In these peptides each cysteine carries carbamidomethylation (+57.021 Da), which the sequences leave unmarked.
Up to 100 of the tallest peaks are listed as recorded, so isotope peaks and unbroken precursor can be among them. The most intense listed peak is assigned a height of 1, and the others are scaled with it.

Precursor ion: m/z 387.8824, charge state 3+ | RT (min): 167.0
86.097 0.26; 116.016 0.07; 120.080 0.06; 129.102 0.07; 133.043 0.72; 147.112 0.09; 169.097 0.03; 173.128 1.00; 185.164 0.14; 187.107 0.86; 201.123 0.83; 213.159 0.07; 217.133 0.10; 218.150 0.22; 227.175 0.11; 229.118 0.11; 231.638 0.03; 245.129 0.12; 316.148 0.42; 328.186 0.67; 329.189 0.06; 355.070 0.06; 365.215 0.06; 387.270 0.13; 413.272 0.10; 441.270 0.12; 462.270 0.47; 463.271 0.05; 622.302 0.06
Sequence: VIDLVCPFAK - very high
Modifications: only the fixed ones | Formula: C54H88N12O14S | Mass error: -0.9 ppm | Explained intensity: 62% | Cleavages seen: 8 of 9 | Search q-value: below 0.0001 | Source protein: ATP synthase subunit beta (atpD, Q88BX4) | Protein positions: 131-140 | Precursor neutral mass: 1160.625 Da
Peaks accounted for: [(86.097, "imm L/I"), (120.080, "imm F"), (129.102, "y_1-H2O"), (133.043, "imm C(cam)"), (147.112, "y_1"), (185.164, "a_2"), (201.123, "y_2-NH3"), (213.159, "b_2"), (217.133, "int(PF-CO)"), (218.150, "y_2"), (229.118, "int(ID)"), (231.638, "y_4²⁺"), (245.129, "int(PF)"), (328.186, "b_3"), (329.189, "b_3 M+1"), (365.215, "y_3"), (413.272, "a_4"), (441.270, "b_4"), (462.270, "y_4"), (463.271, "y_4 M+1"), (622.302, "y_5")]

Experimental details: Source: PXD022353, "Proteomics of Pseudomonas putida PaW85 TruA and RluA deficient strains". This sample is of Pseudomonas putida KT2440 origin. The sample: strain: PaW85 (KT2440 isogenic); material: whole cells; genotype: wild type; medium: M9 glucose + casamino acids; time: mid-log phase. Protein digestion was performed with trypsin. What were the spectra measured on? LTQ Orbitrap XL.